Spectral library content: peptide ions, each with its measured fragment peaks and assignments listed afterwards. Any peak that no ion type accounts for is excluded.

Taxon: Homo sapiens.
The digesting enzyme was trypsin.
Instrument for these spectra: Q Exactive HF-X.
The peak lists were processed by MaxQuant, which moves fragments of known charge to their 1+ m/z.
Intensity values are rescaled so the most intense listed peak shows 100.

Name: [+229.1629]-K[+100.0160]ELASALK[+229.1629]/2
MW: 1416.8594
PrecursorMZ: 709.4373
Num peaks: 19
102.055 4 imm E
230.171 94 intact tag
376.277 33 y1
458.282 12 b1
489.361 11 y2
559.330 5 a2
560.399 8 y3
587.325 15 b2
647.431 12 y4
718.468 8 y5
771.447 11 b4
831.551 5 y6
840.472 3 b5-H2O
858.479 10 b5
911.503 3 b6-H2O
929.517 9 b6
960.595 4 y7
1042.602 7 b7
1417.872 100 p
Assignment confidence: 0.90